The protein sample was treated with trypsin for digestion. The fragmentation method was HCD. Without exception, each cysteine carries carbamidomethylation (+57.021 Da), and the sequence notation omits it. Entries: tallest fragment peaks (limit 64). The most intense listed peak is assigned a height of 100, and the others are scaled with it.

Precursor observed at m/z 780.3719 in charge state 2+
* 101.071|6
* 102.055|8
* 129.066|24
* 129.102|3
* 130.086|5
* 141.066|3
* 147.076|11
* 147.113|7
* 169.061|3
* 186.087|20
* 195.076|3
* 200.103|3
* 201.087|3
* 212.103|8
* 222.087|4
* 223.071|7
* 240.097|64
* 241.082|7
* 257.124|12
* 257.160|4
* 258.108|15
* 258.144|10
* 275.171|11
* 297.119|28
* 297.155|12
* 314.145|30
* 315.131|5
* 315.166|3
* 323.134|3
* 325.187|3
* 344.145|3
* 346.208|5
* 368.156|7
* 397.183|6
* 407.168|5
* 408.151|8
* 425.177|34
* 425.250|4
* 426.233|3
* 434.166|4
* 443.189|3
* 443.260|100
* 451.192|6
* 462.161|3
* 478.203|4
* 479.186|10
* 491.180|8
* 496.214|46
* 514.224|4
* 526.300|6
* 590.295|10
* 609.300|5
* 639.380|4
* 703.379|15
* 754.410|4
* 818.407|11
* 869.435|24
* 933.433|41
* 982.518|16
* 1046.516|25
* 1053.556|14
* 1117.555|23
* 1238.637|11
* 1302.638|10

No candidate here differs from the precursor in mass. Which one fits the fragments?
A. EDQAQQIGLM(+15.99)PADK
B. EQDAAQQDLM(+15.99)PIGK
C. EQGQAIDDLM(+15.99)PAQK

Answer: C
Matching the b and y ions to the spectrum gives 1 for A, 3 for B and 15 for C.

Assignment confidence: very high, 99%
Assigned peaks: 147.11 is y1 +K; 275.17 is y2 +Q; 346.21 is y3 +A; 443.26 is y4 +P; 590.30 is y5 +M(+15.99); 703.38 is y6 +L; 818.41 is y7 +D; 933.43 is y8 +D; 1046.52 is y9 +I; 1117.56 is y10 +A; 1302.64 is y12 +GQ; 258.11 is b2 +EQ; 315.13 is b3 +G; 443.19 is b4 +Q; 514.22 is b5 +A; 129.10 is y1-H2O; 130.09 is y1-NH3; 257.16 is y2-H2O; 258.14 is y2-NH3; 425.25 is y4-H2O; 426.23 is y4-NH3; 526.30 is y5-CH4SO; 639.38 is y6-CH4SO; 754.41 is y7-CH4SO; 869.44 is y8-CH4SO; 982.52 is y9-CH4SO; 1053.56 is y10-CH4SO; 1238.64 is y12-CH4SO; 240.10 is b2-H2O; 241.08 is b2-NH3; 297.12 is b3-H2O; 425.18 is b4-H2O; 496.21 is b5-H2O; 609.30 is b6-H2O; 102.06 is a1; 186.09 is internal QG; 200.10 is internal QA; 257.12 is internal GQA; 297.16 is internal PAQ; 314.15 is internal QGQ; 344.15 is internal IDD; 491.18 is internal DDLM(+15.99); 101.07 is Q immonium